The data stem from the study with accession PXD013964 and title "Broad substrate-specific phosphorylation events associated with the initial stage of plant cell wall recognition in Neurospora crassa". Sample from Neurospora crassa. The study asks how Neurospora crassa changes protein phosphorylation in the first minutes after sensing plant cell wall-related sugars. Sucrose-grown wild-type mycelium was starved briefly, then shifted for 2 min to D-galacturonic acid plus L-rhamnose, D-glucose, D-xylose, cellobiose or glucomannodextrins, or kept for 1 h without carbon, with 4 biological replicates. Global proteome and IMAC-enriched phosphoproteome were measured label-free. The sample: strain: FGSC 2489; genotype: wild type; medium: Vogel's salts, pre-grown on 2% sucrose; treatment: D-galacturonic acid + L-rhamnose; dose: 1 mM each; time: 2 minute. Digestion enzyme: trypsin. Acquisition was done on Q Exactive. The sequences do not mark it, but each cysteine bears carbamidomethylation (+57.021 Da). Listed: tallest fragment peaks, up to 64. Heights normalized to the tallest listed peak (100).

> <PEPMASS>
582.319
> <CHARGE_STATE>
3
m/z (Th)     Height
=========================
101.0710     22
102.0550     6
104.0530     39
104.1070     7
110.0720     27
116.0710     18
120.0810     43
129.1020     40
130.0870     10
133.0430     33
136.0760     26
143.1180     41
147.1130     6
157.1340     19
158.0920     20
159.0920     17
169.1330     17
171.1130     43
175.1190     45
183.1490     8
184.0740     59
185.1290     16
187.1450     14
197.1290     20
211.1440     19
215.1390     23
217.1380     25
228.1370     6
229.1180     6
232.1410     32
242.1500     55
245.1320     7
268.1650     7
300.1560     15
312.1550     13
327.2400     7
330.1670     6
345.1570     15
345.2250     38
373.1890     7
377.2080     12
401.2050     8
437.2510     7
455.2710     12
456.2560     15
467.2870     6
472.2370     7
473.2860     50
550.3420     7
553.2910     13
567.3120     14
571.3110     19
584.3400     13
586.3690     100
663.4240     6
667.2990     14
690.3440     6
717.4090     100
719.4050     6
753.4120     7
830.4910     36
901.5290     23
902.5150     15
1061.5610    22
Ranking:
1. VAALDTLCALMLQLGR 0.99
Mods: only the fixed ones
Elemental formula: C75H133N21O22S2
Protein: Serine/threonine-protein kinase TOR (NCU05608, Q7S6V7)
Species: Neurospora crassa
Residues whose order the peaks leave open: V1-A2, L4-T6
Fragment annotation: 175.1190 -> y1; 232.1410 -> y2; 345.2250 -> y3; 473.2860 -> y4; 586.3690 -> y5; 717.4090 -> y6; 830.4910 -> y7; 901.5290 -> y8; 1061.5610 -> y9; 171.1130 -> b2; 242.1500 -> b3; 571.3110 -> b6; 158.0920 -> y1-NH3; 455.2710 -> y4-H2O; 456.2560 -> y4-NH3; 143.1180 -> a2; 157.1340 -> int(AL-CO); 185.1290 -> int(AL); 187.1450 -> int(TL-CO); 197.1290 -> int(TL-H2O); 215.1390 -> int(TL); 217.1380 -> int(LM-CO); 229.1180 -> int(LD); 245.1320 -> int(LM); 300.1560 -> int(ALD); 312.1550 -> int(LDT-H2O); 330.1670 -> int(LDT); 345.1570 -> int(LCA); 373.1890 -> int(MLQ); 401.2050 -> int(ALDT); 101.0710 -> imm. Q; 104.0530 -> imm. M; 133.0430 -> imm. C(cam)